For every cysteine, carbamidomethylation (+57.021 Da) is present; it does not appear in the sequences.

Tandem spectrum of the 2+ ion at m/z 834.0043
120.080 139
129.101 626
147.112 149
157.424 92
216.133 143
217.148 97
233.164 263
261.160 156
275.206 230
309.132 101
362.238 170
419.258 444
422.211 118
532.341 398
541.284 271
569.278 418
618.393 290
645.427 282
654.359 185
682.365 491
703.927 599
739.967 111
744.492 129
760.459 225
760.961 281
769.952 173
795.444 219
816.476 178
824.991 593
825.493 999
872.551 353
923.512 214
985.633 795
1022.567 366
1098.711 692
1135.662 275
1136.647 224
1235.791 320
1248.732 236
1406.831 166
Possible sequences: {"FLGNHIIQVLLGSKK": 0.99}
Intensity explained: 90%
Bonds covered: 13 of 14
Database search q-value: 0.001
Order taken from the database: G3-N4
Ion assignments: 120.080 Imm-F | 129.101 y1-H2O | 147.112 y1 | 216.133 internal-SK | 233.164 a2 | 261.160 b2 | 275.206 y2 | 362.238 y3 | 419.258 y4 | 422.211 internal-LGNH | 532.341 y5 | 541.284 a5 | 569.278 b5 | 618.393 y11^2 | 645.427 y6 | 682.365 b6 | 703.927 y13^2 | 744.492 y7 | 760.459 y14^2 | 760.961 b14^2 | 795.444 b7 | 824.991 precursor-H2O^2 | 825.493 precursor-NH3^2 | 872.551 y8 | 923.512 b8 | 985.633 y9 | 1022.567 b9 | 1098.711 y10 | 1135.662 b10 | 1235.791 y11 | 1248.732 b11 | 1406.831 y13

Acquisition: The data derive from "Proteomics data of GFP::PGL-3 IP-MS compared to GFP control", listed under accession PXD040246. The sample analysed here came from Caenorhabditis elegans. Experimental condition: material: embryos; treatment: heat stress (26 °C); extract: GFP-Trap immunoprecipitation. Enzyme used for proteolysis: trypsin. The instrument in this experiment was Orbitrap Exploris 480; ions were fragmented by HCD.